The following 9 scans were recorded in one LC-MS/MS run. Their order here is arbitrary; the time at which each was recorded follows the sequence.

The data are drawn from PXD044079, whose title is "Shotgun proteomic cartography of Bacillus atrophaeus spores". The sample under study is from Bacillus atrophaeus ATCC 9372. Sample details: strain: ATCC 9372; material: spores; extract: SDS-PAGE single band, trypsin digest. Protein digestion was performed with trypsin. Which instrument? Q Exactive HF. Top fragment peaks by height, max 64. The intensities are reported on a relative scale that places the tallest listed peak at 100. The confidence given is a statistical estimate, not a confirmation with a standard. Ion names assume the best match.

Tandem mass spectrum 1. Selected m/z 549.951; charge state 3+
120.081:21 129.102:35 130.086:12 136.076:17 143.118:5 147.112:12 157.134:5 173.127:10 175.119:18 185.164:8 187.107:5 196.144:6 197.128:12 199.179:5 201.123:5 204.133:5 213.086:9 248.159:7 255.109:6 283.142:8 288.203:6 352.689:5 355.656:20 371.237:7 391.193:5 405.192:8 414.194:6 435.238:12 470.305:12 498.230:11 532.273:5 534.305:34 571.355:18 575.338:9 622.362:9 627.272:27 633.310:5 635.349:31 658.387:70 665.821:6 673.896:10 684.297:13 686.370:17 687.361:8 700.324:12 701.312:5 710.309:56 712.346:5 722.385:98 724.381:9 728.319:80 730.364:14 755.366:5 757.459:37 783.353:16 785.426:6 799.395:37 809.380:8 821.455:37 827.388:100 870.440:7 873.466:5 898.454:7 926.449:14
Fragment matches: y1 175.12 | y2 288.20 | y3 435.24 | y4 534.31 | y5 635.35 | y6 722.39 | y7 821.46 | b4 498.23 | b5 627.27 | b6 728.32 | b7 827.39 | b7^2 414.19 | b8 926.45 | y3-CH4SO 371.24 | y4-CH4SO 470.31 | y5-CH4SO 571.36 | y6-CH4SO 658.39 | y6-H2O^2 352.69 | y7-CH4SO 757.46 | b2-NH3 255.11 | b6-H2O 710.31 | b6-H2O^2 355.66 | b7-H2O 809.38 | b7-H2O^2 405.19 | a6 700.32 | a7 799.40 | TV-CO internal 173.13 | VS internal 187.11 | TV internal 201.12
Proposed sequence: DRPEETVVSTVM[Oxidation]LR, very high, 99%
Recorded at 72.0 min

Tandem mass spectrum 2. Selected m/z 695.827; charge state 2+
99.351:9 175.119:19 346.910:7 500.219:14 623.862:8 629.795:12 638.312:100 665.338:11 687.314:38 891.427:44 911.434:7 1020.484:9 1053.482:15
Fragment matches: y1 175.12 | y5 665.34 | y7 891.43 | y10^2 638.31 | b4 500.22 | b9 1053.48 | y10-NH3^2 629.80 | prec-NH3^2 687.31
Proposed sequence: DNNRPENVNYR, very high, 99%
Recorded at 26.0 min

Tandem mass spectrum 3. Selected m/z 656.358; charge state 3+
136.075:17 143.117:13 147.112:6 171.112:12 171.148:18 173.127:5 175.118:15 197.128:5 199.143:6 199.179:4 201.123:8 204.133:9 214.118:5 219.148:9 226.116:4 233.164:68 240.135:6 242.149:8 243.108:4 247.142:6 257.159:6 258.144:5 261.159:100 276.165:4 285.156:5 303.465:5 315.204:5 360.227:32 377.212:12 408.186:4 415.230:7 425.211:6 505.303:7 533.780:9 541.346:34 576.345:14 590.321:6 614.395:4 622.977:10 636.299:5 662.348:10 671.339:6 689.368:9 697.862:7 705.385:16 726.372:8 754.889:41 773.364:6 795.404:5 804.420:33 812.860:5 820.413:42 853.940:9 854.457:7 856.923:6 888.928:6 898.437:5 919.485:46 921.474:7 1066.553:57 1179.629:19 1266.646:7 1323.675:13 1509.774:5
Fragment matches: y1 175.12 | y2 276.17 | y3 377.21 | y4 505.30 | y5 576.35 | y6 705.39 | y7 820.41 | y8 919.49 | y9 1066.55 | y9^2 533.78 | y10 1179.63 | y10^2 590.32 | y11 1266.65 | y12 1323.68 | y12^2 662.35 | y13^2 697.86 | y14^2 726.37 | y15^2 754.89 | y16^2 804.42 | y17^2 853.94 | b2 261.16 | b3 360.23 | y16-H2O^2 795.40 | a2 233.16 | VV-CO internal 171.15 | SL-CO internal 173.13 | VV internal 199.14 | SL internal 201.12 | VGG internal 214.12 | FV-CO internal 219.15 | GSL-H2O internal 240.14 | GGAG internal 243.11 | FV internal 247.14 | GSL internal 258.14 | VGGA internal 285.16
Proposed sequence: LFVVGGAGSLFVDEAKTTR, very high, 99%
Recorded at 103.2 min

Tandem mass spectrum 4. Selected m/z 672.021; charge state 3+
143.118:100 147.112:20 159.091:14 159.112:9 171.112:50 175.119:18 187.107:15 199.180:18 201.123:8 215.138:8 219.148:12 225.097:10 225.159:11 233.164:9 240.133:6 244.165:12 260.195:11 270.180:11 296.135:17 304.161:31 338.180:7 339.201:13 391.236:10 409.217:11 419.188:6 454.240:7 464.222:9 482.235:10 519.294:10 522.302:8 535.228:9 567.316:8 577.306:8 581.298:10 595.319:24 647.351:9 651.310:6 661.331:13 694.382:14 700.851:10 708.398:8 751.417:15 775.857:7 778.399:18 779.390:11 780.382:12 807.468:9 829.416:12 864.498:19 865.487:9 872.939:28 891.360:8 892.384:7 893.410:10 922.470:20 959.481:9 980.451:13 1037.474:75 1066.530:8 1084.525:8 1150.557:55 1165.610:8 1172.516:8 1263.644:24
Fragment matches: y1 147.11 | y2 260.20 | y3 391.24 | y4 519.29 | y5 647.35 | y6 778.40 | y7 893.41 | y8 980.45 | y9 1037.47 | y10 1150.56 | y11 1263.64 | y12^2 700.85 | y15^2 829.42 | y16^2 872.94 | y17^2 922.47 | b2 171.11 | b3 270.18 | b8 751.42 | b9 864.50 | b4-H2O 339.20 | a2 143.12 | VS-CO internal 159.11 | VS internal 187.11 | SH internal 225.10 | ASH internal 296.14 | SHI internal 338.18 | ASHI internal 409.22
Proposed sequence: GIVSVASHIIGSDMQQMIK, very high, 99%
Recorded at 111.3 min

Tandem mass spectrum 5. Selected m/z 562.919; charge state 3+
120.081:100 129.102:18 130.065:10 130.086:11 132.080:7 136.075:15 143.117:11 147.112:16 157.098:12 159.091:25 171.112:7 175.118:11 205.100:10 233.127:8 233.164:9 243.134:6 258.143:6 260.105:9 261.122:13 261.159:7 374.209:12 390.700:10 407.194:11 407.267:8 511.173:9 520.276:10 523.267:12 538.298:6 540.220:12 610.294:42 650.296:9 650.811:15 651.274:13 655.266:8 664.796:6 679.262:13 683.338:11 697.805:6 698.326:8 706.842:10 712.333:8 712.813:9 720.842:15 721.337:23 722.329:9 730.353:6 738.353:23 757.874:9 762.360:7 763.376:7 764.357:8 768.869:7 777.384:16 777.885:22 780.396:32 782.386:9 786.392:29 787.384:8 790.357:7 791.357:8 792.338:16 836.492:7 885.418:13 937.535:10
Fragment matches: y1 175.12 | y4 523.27 | y5 610.29 | y6 738.35 | y7 885.42 | b5 655.27 | y6-NH3 721.34 | a2 205.10 | Imm-F 120.08 | Imm-Y 136.08
Proposed sequence: TMMQYFFQSSNFR, very high, 99%
Recorded at 111.3 min

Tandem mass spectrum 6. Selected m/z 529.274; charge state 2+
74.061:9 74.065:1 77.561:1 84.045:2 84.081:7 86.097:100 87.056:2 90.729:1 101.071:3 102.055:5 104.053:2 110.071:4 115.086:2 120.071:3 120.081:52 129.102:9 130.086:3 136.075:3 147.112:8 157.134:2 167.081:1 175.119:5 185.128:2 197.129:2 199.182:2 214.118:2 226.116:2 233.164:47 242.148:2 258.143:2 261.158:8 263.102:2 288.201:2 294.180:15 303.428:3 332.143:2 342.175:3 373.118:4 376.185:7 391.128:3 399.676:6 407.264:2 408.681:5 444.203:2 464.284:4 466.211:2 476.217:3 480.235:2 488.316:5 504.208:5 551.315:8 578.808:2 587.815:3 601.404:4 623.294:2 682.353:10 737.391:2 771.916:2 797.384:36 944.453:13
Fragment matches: y1 147.11 | y2 294.18 | y3 407.26 | y4 464.28 | y5 551.32 | y6 682.35 | y7 797.38 | y8 944.45 | b2 261.16 | b3 376.19 | y1-H2O 129.10 | y1-NH3 130.09 | a2 233.16 | SGL internal 258.14 | FD internal 263.10 | DMSG internal 391.13 | Imm-K-NH3 84.08 | Imm-L/I 86.10 | Imm-M 104.05 | Imm-F 120.08
Proposed sequence: LFDMSGLFK, very high, 99%
Recorded at 114.0 min

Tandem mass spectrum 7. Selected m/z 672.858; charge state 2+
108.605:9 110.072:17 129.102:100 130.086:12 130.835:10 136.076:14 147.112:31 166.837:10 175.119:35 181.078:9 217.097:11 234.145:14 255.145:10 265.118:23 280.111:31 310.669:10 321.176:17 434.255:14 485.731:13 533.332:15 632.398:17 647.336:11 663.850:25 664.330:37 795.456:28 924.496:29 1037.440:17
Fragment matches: y1 147.11 | y2 234.15 | y3 321.18 | y4 434.26 | y5 533.33 | y6 632.40 | y7 795.46 | y8 924.50 | y1-H2O 129.10 | y1-NH3 130.09 | a2 265.12 | prec-H2O^2 663.85 | prec-NH3^2 664.33 | Imm-Y 136.08
Proposed sequence: EYKEYVVLSSK, very high, 99%
Recorded at 54.5 min

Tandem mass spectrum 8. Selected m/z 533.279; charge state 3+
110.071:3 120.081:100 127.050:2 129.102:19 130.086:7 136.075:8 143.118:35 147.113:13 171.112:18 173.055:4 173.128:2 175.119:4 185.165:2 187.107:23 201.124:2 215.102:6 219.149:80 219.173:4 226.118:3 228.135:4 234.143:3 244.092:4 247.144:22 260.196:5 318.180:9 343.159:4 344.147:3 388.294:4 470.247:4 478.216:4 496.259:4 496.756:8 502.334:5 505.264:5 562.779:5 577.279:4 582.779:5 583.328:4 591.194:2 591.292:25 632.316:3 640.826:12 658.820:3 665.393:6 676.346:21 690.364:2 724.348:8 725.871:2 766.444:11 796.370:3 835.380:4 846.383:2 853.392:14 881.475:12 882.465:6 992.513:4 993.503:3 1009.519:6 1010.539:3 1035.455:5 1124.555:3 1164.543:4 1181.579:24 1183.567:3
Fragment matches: y1 147.11 | y2 260.20 | y3 388.29 | y4 502.33 | y5 665.39 | y6 766.44 | y7 881.48 | y8 1009.52 | y8^2 505.26 | y9 1124.56 | y9^2 562.78 | y10 1181.58 | y10^2 591.29 | y11^2 640.83 | y12^2 676.35 | y13^2 725.87 | b2 247.14 | b3 318.18 | y1-H2O 129.10 | y1-NH3 130.09 | y8-NH3 992.51 | y8-H2O^2 496.26 | y8-NH3^2 496.76 | y10-NH3 1164.54 | y10-NH3^2 582.78 | y11-NH3^2 632.32 | a2 219.15 | VA-CO internal 143.12 | VA internal 171.11 | GD internal 173.06 | AVG internal 228.14 | DQ internal 244.09 | AVGD internal 343.16 | Imm-F 120.08 | Imm-Y 136.08
Proposed sequence: FVAVGDQDTYNKLK, very high, 99%
Likely interfering peptide: DVEFVEDSK (2+), giving b2 215.10 | y2 234.14 | b3 344.15 | y4 478.22 | y5 577.28 | y6 724.35 | y7 853.39
Recorded at 60.1 min

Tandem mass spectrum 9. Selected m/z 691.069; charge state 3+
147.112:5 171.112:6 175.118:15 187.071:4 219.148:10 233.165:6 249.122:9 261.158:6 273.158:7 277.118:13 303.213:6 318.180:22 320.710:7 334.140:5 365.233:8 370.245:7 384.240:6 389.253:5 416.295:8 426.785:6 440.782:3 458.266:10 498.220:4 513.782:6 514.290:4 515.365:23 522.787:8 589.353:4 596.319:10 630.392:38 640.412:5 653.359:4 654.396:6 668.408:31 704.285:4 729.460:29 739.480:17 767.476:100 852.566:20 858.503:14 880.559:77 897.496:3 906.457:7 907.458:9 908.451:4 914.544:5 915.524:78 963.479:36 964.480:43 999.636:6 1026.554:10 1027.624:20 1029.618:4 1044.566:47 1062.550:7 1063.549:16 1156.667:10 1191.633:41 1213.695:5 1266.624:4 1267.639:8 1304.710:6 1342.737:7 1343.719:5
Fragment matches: y1 175.12 | y2 303.21 | y3 416.30 | y4 515.37 | y5 630.39 | y6 729.46 | y6^2 365.23 | y7 858.50 | y8 915.52 | y8^2 458.27 | y9 1044.57 | y9^2 522.79 | y10 1191.63 | y10^2 596.32 | y11 1304.71 | b6 668.41 | b7 767.48 | b7^2 384.24 | b8 880.56 | b8^2 440.78 | b9 1027.62 | b10 1156.67 | b11 1213.70 | b12 1342.74 | y9-H2O 1026.55 | y9-H2O^2 513.78 | a6 640.41 | a7 739.48 | a8 852.57 | a9 999.64 | GI internal 171.11 | EG internal 187.07 | IF-CO internal 233.17 | FE-CO internal 249.12 | IF internal 261.16 | FE internal 277.12 | FEG internal 334.14
Proposed sequence: LIRDGIVIFEGEVDVLKR, very high, 99%
Recorded at 106.2 min